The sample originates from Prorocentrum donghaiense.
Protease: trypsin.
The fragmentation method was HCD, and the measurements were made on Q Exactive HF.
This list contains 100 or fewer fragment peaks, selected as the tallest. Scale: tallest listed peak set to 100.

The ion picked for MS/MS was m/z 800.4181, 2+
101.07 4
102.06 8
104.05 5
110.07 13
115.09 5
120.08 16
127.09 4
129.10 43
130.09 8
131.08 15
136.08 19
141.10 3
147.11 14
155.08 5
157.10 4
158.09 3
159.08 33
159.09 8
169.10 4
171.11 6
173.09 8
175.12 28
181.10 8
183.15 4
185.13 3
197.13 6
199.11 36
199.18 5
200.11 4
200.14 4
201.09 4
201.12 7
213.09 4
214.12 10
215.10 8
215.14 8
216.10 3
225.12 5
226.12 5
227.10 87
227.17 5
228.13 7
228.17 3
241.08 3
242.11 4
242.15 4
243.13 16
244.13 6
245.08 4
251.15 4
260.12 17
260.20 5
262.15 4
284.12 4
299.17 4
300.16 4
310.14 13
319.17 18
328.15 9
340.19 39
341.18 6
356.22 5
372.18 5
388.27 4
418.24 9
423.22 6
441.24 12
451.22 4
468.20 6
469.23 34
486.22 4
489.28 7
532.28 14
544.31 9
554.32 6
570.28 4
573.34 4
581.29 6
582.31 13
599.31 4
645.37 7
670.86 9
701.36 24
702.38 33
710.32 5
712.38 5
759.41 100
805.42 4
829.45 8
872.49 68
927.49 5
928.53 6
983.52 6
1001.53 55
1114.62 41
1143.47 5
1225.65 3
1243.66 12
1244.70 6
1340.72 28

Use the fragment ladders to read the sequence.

A neutral mass of 1598.822 Da follows from the precursor at m/z 800.4181 with charge 2+.

y ions in order from the C-terminus, measured from water plus a proton (19.018):
y1 175.12: +156.10 = R
y2 262.15: +87.03 = S
y3 319.17: +57.02 = G
y4 418.24: +99.07 = V
y5 532.28: +114.04 = N
y6 645.37: +113.09 = L/I
y7 702.38: +57.01 = G
y8 759.41: +57.03 = G
y9 872.49: +113.08 = L/I
y10 1001.53: +129.04 = E
y11 1114.62: +113.09 = L/I
y12 1243.66: +129.04 = E
y13 1340.72: +97.06 = P
From the last y ion up to MH+: 259.11 = a gap that may be C + R, or M + Q (this step gives no order)

b-ion ladder, read starting at the N-terminus, from a single proton (1.007):
b2 159.08: +158.07 = a gap that may be A + S, or G + T (this step gives no order)
b3 260.12: +101.04 = T
b5 486.22: +226.10 = a gap that may be E + P (this step gives no order)

Partial sequence: <gap 158.07>TPELELGGLNVGSR. Any L could be I.

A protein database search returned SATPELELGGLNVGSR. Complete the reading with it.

158.07 = SA (calculated 158.069)
Whole peptide: calculated 1598.826 Da, measured 1598.822.

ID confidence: very strong, 99%
Ion assignments:
175.12	y1
262.15	y2
319.17	y3
418.24	y4
532.28	y5
645.37	y6
702.38	y7
759.41	y8
872.49	y9
1001.53	y10
1114.62	y11
1243.66	y12
1340.72	y13
670.86	y13(2+)
159.08	b2
260.12	b3
486.22	b5
158.09	y1-NH3
983.52	y10-H2O
1225.65	y12-H2O
712.38	y14-H2O(2+)
242.11	b3-H2O
581.29	b6-H2O
131.08	a2
129.10	int. VG-CO
155.08	int. AT-H2O
157.10	int. VG
171.11	int. LG
173.09	int. AT
181.10	int. TP-H2O
199.11	int. TP
200.14	int. LN-CO
214.12	int. NV
215.14	int. EL-CO
225.12	int. EL-H2O
226.12	int. VGS-H2O
227.10	int. PE
228.13	int. LN
243.13	int. EL
244.13	int. VGS
300.16	int. ELG
310.14	int. TPE-H2O
328.15	int. TPE
340.19	int. PEL
356.22	int. LEL
372.18	int. ELE
441.24	int. TPEL
469.23	int. PELE
582.31	int. PELEL
102.06	immonium E